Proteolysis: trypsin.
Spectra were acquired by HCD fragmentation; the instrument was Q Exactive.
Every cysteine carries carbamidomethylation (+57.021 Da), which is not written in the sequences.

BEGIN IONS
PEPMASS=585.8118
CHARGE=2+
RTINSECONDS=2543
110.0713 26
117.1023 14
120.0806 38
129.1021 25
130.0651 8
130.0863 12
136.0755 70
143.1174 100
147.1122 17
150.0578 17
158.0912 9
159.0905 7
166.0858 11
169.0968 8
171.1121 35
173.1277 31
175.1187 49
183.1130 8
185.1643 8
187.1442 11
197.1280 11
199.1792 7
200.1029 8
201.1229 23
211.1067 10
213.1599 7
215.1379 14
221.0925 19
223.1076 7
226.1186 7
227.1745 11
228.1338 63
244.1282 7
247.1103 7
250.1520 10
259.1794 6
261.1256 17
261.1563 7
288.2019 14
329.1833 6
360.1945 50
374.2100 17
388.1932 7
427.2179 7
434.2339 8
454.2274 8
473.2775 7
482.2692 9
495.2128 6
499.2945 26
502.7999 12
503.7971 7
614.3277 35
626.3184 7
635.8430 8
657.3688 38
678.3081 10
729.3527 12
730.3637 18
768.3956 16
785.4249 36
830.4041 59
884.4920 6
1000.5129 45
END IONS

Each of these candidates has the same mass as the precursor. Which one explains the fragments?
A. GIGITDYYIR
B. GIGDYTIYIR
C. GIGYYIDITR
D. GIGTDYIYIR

Answer: A, GIGITDYYIR.

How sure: 99%
Fragment ions: 175.1187: y1 +R, 288.2019: y2 +I, 614.3277: y4 +YY, 729.3527: y5 +D, 830.4041: y6 +T, 1000.5129: y8 +GI, 171.1121: b2 +GI, 228.1338: b3 +G, 158.0912: y1-NH3, 434.2339: y3-NH3, 143.1174: a2, 187.1442: internal-IT-CO, 197.1280: internal-IT-H2O, 215.1379: internal-IT, 136.0755: imm. Y